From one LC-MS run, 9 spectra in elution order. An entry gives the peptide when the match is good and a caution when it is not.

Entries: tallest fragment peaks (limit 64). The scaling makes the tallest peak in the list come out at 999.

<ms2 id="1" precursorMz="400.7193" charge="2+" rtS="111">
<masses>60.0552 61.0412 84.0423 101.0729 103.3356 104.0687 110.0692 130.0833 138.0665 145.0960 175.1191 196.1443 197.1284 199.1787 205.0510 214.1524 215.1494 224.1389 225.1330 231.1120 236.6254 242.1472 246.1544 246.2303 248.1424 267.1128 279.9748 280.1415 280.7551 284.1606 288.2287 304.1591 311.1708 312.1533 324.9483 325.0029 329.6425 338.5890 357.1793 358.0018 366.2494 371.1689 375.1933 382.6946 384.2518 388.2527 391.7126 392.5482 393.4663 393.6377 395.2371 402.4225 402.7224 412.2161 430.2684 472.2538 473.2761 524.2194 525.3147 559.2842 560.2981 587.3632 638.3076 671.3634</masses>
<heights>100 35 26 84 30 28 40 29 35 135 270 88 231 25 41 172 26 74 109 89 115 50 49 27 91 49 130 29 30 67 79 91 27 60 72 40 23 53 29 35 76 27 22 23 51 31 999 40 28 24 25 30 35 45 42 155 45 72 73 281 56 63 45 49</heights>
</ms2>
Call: QISPEAR - 98%
Bond coverage: 5 of 6 | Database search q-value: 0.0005 | Organism: Equus caballus | Observed mass: 799.424 Da
Peaks accounted for:
84.0423  E-H2O immonium
101.0729  a(1)
175.1191  y(1)
214.1524  a(2)
224.1389  b(2)-H2O
236.6254  y(4) 2+
242.1472  b(2)
246.1544  y(2)
280.1415  y(5) 2+
311.1708  b(3)-H2O
312.1533  b(3)-NH3
357.1793  y(3)-H2O
375.1933  y(3)
391.7126  precursor-H2O 2+
472.2538  y(4)
559.2842  y(5)

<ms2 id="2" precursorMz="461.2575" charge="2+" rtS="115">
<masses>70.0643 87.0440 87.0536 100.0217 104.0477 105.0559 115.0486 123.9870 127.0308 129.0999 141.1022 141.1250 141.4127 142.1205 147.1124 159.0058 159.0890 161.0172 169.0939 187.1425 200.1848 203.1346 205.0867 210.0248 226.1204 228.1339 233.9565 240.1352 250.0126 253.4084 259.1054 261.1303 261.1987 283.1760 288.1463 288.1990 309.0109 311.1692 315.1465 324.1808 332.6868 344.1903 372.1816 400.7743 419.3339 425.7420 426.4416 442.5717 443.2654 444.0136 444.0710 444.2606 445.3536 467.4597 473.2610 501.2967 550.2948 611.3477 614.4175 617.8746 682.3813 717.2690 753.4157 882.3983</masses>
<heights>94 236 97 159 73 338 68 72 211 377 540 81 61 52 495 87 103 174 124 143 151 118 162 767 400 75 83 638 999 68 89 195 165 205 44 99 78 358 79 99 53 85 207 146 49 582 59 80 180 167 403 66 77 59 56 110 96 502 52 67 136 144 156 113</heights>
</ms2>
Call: APAAPAAPQK - 90%
Bond coverage: 7 of 9 | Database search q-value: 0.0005 | Organism: Equus caballus | Observed mass: 920.500 Da
Peaks accounted for:
70.0643  P immonium
129.0999  y(1)-H2O
141.1022  a(2)
147.1124  y(1)
169.0939  b(2)
240.1352  b(3)
283.1760  a(4)
311.1692  b(4)
425.7420  y(9) 2+
443.2654  y(4)
550.2948  b(7)
611.3477  y(6)
682.3813  y(7)
753.4157  y(8)

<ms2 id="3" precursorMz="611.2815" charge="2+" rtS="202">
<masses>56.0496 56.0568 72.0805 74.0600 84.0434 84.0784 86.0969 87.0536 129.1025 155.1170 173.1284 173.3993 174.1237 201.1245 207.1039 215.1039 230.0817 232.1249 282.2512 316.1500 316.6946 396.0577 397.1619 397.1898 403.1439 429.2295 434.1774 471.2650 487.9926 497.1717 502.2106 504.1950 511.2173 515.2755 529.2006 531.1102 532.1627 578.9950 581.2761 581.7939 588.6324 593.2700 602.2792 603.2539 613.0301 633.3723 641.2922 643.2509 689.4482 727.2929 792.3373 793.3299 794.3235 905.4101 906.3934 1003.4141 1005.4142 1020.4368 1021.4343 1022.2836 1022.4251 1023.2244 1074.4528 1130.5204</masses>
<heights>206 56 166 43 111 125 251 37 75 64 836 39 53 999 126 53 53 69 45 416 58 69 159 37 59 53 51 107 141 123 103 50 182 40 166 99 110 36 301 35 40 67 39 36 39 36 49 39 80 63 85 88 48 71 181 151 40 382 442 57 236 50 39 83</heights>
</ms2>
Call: unassigned
Observed mass: 1220.548 Da

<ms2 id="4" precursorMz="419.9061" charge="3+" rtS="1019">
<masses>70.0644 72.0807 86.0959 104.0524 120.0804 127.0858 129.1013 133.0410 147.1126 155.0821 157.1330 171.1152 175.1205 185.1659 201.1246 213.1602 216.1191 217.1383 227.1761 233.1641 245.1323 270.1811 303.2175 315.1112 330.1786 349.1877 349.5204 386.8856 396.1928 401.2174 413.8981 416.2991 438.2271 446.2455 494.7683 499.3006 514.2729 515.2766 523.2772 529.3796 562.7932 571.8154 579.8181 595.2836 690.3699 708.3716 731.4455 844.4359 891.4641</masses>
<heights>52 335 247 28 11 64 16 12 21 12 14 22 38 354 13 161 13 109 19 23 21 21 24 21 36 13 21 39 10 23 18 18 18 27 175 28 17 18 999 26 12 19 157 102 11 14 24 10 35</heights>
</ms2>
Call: VLGPC(+57.02)SDILKR - 99%
Bond coverage: 9 of 10 | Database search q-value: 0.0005 | Observed mass: 1256.696 Da
Peaks accounted for:
70.0644  P immonium
72.0807  V immonium
86.0959  L/I immonium
127.0858  int GP-CO
155.0821  int GP
171.1152  int LG
175.1205  y(1)
185.1659  a(2)
213.1602  b(2)
227.1761  int IL
270.1811  b(3)
303.2175  y(2)
315.1112  int GPC(+57.02)
330.1786  y(8) 3+
349.1877  y(9) 3+
386.8856  y(10) 3+
413.8981  precursor-H2O 3+
416.2991  y(3)
446.2455  y(7) 2+
494.7683  y(8) 2+
514.2729  y(9)-H2O 2+
523.2772  y(9) 2+
529.3796  y(4)
579.8181  y(10) 2+
731.4455  y(6)
891.4641  y(7)

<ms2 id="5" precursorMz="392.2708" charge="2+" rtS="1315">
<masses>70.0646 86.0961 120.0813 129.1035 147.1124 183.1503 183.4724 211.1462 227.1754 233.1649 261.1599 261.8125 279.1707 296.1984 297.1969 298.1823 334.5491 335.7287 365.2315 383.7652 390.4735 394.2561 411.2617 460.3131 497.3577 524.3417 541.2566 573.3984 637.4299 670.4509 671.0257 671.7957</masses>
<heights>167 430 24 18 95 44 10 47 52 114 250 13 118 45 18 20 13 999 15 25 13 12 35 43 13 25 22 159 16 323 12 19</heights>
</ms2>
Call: LPLSLLK - 30% or LPLSILK - 30% or LPISLLK - 30%
I/L variants: identical fragment masses.
Observed mass: 782.527 Da
Peaks accounted for, taking the likeliest candidate:
70.0646  P immonium
86.0961  L/I immonium
129.1035  y(1)-H2O
147.1124  y(1)
183.1503  a(2)
211.1462  b(2)
227.1754  int LL
335.7287  y(6) 2+
411.2617  b(4)
460.3131  y(4)
524.3417  b(5)
573.3984  y(5)
637.4299  b(6)
670.4509  y(6)

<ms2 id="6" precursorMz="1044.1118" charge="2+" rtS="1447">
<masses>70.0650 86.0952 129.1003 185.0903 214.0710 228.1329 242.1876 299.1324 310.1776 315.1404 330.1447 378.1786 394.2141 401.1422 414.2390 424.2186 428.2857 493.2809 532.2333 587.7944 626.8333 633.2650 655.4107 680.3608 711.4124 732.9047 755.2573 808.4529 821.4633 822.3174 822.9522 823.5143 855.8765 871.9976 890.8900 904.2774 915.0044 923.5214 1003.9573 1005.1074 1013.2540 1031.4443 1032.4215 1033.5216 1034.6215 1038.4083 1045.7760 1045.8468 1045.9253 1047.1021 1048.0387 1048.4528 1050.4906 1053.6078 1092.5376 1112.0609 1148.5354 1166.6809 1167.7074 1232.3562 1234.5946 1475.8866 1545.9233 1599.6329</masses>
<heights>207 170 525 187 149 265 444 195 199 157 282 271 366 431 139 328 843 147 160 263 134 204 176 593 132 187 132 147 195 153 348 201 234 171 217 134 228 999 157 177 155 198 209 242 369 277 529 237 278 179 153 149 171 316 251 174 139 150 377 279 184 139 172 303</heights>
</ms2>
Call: LKPSEGPVLITEPALNPLAK - 90%
Bond coverage: 8 of 19 | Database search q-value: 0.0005 | Organism: Equus caballus | Observed mass: 2086.209 Da
Peaks accounted for:
70.0650  P immonium
86.0952  L/I immonium
242.1876  b(2)
428.2857  y(4)
493.2809  int PALNP
655.4107  y(6)
808.4529  b(8)
821.4633  b(16)-H2O 2+
822.9522  y(16)-NH3 2+
823.5143  y(8)
915.0044  y(18)-NH3 2+
923.5214  y(18) 2+
1034.6215  b(10)
1053.6078  y(10)
1166.6809  y(11)
1475.8866  y(14)

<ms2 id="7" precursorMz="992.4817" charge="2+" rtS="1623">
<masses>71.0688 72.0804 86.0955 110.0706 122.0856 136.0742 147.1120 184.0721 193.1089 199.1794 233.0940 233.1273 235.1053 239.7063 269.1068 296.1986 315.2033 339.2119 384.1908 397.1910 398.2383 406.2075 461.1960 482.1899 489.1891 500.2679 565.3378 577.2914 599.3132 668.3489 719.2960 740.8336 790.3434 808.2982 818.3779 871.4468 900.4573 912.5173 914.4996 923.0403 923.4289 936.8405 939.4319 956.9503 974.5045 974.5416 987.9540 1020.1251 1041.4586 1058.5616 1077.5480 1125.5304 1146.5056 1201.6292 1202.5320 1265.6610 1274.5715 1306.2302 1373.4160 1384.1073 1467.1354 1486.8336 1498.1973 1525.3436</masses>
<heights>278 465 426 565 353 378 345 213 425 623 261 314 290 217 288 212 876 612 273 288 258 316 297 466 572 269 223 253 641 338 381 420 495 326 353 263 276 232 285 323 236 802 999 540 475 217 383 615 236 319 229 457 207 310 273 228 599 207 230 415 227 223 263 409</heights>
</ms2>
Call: HMGYVMAQLDGLYVGAMK - 99%
Bond coverage: 9 of 17 | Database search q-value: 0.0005 | Organism: Equus caballus | Observed mass: 1982.949 Da
Peaks accounted for:
72.0804  V immonium
86.0955  L/I immonium
110.0706  H immonium
136.0742  Y immonium
147.1120  y(1)
269.1068  b(2)
406.2075  y(4)
461.1960  a(4)
489.1891  b(4)
668.3489  y(6)
719.2960  b(6)
790.3434  b(7)
818.3779  b(15) 2+
1146.5056  b(10)
1265.6610  y(12)

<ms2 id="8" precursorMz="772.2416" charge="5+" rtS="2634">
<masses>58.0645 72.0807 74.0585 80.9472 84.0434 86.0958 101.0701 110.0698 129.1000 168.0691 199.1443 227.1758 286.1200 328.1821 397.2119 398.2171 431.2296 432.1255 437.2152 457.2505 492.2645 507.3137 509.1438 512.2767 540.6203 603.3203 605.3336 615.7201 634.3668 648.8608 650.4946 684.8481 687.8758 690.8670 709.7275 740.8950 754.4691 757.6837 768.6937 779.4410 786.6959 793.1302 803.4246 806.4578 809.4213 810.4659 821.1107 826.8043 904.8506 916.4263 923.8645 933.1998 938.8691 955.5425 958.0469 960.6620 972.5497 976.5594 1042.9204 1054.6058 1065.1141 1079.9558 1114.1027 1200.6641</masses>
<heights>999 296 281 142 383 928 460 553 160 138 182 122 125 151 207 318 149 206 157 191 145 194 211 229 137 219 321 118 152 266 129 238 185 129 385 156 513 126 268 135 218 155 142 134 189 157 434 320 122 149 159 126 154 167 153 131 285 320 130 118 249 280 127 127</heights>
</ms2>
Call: TPISDRTLLLGVLHVLDALLVHIEGHLQSLATQQR - 60% or something else - 40%
Observed mass: 3856.172 Da
Peaks accounted for:
72.0807  V immonium
74.0585  a(1)
84.0434  E-H2O immonium
86.0958  L/I immonium
101.0701  Q immonium
110.0698  H immonium
328.1821  int VLD
431.2296  y(3)
457.2505  y(8)-H2O 2+
603.3203  y(5)
740.8950  y(13) 2+
793.1302  b(22) 3+
803.4246  y(7)
809.4213  y(14) 2+
826.8043  y(22) 3+
958.0469  b(18) 2+

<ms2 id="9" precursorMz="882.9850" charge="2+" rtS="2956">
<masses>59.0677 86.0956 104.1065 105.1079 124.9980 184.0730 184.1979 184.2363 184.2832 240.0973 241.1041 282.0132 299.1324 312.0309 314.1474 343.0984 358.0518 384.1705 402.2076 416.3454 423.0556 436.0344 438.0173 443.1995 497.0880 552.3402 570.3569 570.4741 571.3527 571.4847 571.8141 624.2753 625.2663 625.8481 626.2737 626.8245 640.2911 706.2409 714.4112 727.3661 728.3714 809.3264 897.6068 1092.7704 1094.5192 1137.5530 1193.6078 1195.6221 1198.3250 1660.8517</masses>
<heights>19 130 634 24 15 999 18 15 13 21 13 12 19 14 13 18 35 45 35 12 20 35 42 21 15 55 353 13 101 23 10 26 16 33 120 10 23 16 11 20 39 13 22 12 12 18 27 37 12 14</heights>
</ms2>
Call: unknown
Observed mass: 1763.955 Da

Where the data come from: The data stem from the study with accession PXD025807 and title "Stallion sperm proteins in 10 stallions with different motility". Sampled organism(s): Equus caballus. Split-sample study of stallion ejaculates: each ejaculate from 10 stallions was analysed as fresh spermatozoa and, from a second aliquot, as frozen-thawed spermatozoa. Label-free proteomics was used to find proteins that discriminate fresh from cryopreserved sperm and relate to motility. Peptides were generated by digestion with trypsin. The fragments were produced by CID.